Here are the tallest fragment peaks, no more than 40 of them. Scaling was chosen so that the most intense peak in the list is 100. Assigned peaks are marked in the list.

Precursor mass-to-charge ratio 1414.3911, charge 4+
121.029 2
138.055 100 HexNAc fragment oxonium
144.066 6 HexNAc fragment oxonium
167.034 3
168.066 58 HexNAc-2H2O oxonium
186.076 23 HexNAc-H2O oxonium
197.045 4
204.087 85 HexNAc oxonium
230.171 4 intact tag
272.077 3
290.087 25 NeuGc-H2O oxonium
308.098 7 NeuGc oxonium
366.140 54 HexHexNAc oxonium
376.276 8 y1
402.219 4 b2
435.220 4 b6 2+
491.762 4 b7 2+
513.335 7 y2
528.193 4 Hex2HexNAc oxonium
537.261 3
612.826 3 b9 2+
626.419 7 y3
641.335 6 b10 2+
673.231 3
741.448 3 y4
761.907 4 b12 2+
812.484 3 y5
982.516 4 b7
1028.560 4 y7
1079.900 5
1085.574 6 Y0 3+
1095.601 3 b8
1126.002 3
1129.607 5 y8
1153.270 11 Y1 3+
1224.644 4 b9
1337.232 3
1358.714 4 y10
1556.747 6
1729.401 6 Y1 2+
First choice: (tmt)-GDTHTQILEGLQFN(HexNAc4Hex6NeuGc2)LTQTSEADIHK(tmt) isolated at M+1
How sure: good
Also possible: n/a
Chemical formula: C226[13C]8H376N42[15N]2O115
Calculated mass: 5652.5136 Da
Bond coverage: 15 of 24
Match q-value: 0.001
Neutral mass: 5653.535 Da (M+1 peak)
Stretches of unproven order: G1-D2, T3-Q6, L11-Q12, F13-L15, T16-Q17, S19-E20

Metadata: The sample derives from Mus musculus. Experimental condition: strain: NOD; fraction: HiRIEF fraction 02. The peptides come from proteins digested with trypsin. The fragmentation method was HCD, and the measurements were made on Q Exactive HF.